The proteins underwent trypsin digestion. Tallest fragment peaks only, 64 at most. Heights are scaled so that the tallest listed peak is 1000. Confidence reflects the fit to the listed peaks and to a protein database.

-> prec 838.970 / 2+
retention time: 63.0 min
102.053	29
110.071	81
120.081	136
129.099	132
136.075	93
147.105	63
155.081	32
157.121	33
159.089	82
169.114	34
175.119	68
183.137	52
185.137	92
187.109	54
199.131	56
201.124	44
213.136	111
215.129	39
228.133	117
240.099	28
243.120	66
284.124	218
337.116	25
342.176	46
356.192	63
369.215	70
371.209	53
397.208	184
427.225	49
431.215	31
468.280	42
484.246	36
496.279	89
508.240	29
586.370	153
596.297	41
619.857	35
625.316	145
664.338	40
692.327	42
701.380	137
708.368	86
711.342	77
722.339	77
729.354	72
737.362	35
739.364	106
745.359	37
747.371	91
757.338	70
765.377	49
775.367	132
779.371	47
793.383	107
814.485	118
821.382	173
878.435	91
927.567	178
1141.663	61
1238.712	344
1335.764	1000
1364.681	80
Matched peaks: 175.119 y1 +R | 586.370 y5 | 701.380 y6 +D | 814.485 y7 +L | 927.567 y8 +L | 1141.663 y10 +DV | 1238.712 y11 +P | 619.857 y11²⁺ | 1335.764 y12 +P | 228.133 b2 +IN | 342.176 b3 +N
Best candidate: INNPPDVLLDGILQR
Estimated confidence: confident, 99%
PTMs: none; Formula: C74H125N21O23; Matched intensity: 38%; Backbone bonds with an ion: 9 of 14; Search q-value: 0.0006; Stretches of unproven order: I1-N2, D6-V7, G11-Q14